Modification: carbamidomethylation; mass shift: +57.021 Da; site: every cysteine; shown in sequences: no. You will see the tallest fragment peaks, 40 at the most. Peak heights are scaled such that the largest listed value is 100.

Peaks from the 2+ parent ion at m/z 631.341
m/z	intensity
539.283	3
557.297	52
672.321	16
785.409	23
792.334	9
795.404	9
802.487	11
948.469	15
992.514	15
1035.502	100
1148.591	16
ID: ILSYLDPSEPK
Certainty: high, 99%
Mods: none
Formula: C58H92N12O19
Share of listed intensity explained: 84%
Backbone bonds with an ion: 6 of 10
Order not fixed by the main ion series: P7-K11
Ions assigned: 539.283 is y5-H2O, 557.297 is y5, 672.321 is y6, 785.409 is y7, 948.469 is y8, 1035.502 is y9, 1148.591 is y10

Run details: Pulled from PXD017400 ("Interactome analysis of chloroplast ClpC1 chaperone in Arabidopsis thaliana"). Sample organism: Arabidopsis thaliana. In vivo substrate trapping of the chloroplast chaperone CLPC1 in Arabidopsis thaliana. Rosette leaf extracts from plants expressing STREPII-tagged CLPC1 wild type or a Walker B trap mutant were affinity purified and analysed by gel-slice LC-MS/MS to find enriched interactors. Recorded for this sample: material: rosette leaf, StrepTactin affinity eluate. Digest: trypsin. The spectra were recorded on Q Exactive.